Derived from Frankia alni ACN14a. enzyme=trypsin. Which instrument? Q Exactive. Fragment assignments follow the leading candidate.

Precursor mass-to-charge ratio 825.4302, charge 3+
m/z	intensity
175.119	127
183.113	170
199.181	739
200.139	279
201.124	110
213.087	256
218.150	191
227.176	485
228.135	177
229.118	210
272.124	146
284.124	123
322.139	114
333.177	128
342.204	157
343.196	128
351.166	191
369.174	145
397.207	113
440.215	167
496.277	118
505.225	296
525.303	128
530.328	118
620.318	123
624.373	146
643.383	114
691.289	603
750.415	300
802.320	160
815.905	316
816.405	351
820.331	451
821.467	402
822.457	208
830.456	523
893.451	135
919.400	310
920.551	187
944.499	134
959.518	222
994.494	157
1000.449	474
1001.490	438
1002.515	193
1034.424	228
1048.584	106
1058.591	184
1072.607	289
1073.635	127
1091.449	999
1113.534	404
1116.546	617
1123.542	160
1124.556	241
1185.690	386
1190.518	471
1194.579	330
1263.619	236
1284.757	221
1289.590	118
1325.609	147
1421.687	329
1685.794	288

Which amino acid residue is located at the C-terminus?
Lysine, written K.

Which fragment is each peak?
y2 +AK = 218.15, y3 +D = 333.18, y5 +GD = 505.23, y7 +GE = 691.29, y8 +E = 820.33, y9 +V = 919.40, y10 +D = 1034.42, y11 +G = 1091.45, y12 +V = 1190.52, y13 +V = 1289.59, y17 = 1685.79, y22^2+ = 1124.56, b2 +IL = 227.18, b10 = 1072.61, b11 +I = 1185.69, b12 +V = 1284.76, y2-H2O = 200.14, y2-NH3 = 201.12, y8-H2O = 802.32, b6-H2O = 643.38, a2 = 199.18, internal-VE = 229.12, internal-VGD = 272.12, internal-PGE = 284.12, internal-YGT = 322.14, internal-EIV = 342.20, internal-PGEI = 397.21, internal-PGEIV = 496.28

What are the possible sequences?
ILYGTLKPGEIVVGDVEGEGDDAK
Chance of being right: 0.99